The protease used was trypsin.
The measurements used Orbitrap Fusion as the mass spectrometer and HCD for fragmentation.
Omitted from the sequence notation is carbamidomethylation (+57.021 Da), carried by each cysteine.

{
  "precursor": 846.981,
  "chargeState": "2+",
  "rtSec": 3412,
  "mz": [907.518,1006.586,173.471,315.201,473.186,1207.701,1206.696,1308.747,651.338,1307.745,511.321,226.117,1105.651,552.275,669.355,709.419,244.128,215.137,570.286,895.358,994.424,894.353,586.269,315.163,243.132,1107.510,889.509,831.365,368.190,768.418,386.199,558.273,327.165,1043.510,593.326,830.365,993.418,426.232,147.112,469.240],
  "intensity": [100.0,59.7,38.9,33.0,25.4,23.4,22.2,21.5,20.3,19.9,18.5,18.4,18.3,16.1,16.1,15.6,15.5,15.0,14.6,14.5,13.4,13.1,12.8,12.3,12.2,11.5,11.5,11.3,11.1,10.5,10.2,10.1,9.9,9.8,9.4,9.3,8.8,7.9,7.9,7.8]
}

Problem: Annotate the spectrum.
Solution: y1+ (147.112); y3+ (315.201); y5+ (511.321); y7+ (709.419); y9+ (907.518); y10+ (1006.586); y11+ (1105.651); y12+ (1206.696); y13+ (1307.745); b3+ (244.128); b4+ (315.163); b5+ (386.199); y9-H2O+ (889.509); b3-H2O+ (226.117); b5-H2O+ (368.190); b6-H2O+ (469.240); b7-H2O+ (570.286); b8-H2O+ (669.355); b9-H2O+ (768.418); int PTPTPV (593.326); y12+ isotope (1207.701); y13+ isotope (1308.747)

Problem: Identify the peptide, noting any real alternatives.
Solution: GSVAATTVVPTPTPVPAK
Match confidence: 0.99
Another precursor seems to contribute: LEDDILVM[+15.9949]EDQNNK/2 at m/z 846.40, with b2+ (243.132); b4+ (473.186); b5+ (586.269); y7+ (894.353); y8+ (993.418)